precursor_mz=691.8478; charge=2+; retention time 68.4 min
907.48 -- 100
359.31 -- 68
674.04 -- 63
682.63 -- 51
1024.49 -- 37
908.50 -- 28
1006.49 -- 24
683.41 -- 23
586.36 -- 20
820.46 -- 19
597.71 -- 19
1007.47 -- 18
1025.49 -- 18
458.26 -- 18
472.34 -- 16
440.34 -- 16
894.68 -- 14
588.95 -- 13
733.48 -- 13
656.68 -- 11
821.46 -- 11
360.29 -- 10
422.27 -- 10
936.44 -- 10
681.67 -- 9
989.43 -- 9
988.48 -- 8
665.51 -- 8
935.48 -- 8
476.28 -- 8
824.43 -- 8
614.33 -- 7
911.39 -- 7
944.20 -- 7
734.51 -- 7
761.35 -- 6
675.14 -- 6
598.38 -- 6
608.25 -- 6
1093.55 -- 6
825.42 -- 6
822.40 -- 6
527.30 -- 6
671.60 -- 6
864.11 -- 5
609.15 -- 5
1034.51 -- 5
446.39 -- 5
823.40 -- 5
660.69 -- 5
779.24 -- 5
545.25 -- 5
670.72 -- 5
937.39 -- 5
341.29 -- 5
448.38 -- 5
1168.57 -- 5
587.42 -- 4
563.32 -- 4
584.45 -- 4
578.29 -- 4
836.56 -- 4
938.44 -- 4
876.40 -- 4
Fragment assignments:
- y3 +PSR, 359.31
- y4 +L, 472.34
- y5 +N, 586.36
- y6 +F, 733.48
- y7 +S, 820.46
- y8 +S, 907.48
- b5, 476.28
- b6 +S, 563.32
- b9 +SFN, 911.39
- b10 +L, 1024.49
- y3-H2O, 341.29
- y9-H2O, 988.48
- y9-NH3, 989.43
- y11-H2O^2+, 588.95
- b5-H2O, 458.26
- b6-H2O, 545.25
- a5, 448.38
- y9 or b10-H2O, 1006.49
- precursor-H2O^2+, 682.63
- y3 isotope, 360.29
- y5 isotope, 587.42
- y6 isotope, 734.51
- y7 isotope, 821.46
- y8 isotope, 908.50
- b10 isotope, 1025.49
Sequences that fit:
1) STTSVSSFNLPSR | 99%
Error: -2.0 ppm; Explained intensity: 59%; Bonds covered: 6 of 12; Protein match: Fibronectin type-III domain-containing protein 3a (CGI_10021659, K1Q9V5); Residues the ladder does not order: S1-V5, P11-R13

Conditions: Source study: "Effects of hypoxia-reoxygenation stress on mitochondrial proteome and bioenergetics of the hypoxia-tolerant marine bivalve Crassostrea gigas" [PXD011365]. Source organism: Magallana gigas. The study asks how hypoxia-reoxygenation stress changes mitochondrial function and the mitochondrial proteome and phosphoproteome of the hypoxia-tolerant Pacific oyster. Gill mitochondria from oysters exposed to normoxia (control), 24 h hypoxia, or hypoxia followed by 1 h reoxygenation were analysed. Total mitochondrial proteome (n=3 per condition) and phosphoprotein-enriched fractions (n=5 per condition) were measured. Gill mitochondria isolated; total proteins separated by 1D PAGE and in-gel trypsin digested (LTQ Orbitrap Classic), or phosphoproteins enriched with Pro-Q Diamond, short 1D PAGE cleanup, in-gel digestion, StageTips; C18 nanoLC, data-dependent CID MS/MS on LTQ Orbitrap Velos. Sample conditions: material: gill mitochondria; extract: phosphoprotein-enriched mitochondrial proteins. Proteins were subjected to digestion with trypsin. Which fragmentation method? CID. Expect fragment mass errors of up to 0.5 m/z.